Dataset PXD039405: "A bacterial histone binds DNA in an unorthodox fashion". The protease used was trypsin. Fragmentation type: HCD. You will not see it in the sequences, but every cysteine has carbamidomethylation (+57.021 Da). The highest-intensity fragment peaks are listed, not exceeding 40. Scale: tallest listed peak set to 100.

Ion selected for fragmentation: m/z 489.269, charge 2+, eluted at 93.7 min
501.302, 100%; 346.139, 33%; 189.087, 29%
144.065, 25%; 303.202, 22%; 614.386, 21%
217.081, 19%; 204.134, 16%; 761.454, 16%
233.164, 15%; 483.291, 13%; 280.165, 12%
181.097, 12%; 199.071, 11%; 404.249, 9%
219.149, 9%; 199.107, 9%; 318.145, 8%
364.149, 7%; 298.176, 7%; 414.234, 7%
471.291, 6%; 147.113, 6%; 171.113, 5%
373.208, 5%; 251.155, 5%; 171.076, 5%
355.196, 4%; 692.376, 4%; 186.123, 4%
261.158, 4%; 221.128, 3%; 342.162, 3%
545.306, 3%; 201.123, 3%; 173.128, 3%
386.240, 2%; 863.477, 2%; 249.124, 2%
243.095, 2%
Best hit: DTFIPTVGK (99%)
Modified residues: none; Formula: C45H72N10O14; Theoretical neutral mass: 976.5229 Da; Protein match: Malate dehydrogenase (mdh, P61973); Residues: 227-235; Taxon: Bdellovibrio bacteriovorus; Precursor neutral mass: 976.523 Da; Stretches of unproven order: D1-T2
Assignments: 147.113 -> y(1), 171.113 -> int. PT-CO, 173.128 -> int. TV-CO, 181.097 -> int. PT-H2O, 186.123 -> y(2)-H2O, 189.087 -> a(2), 199.071 -> b(2)-H2O, 199.107 -> int. PT, 201.123 -> int. TV, 204.134 -> y(2), 217.081 -> b(2), 221.128 -> int. TF-CO, 233.164 -> int. FI-CO, 249.124 -> int. TF, 251.155 -> y(5)^2, 261.158 -> int. FI, 280.165 -> int. PTV-H2O, 298.176 -> int. PTV, 303.202 -> y(3), 346.139 -> b(3)-H2O, 355.196 -> int. PTVG, 364.149 -> b(3), 386.240 -> y(4)-H2O, 404.249 -> y(4), 483.291 -> y(5)-H2O, 501.302 -> y(5), 614.386 -> y(6), 761.454 -> y(7)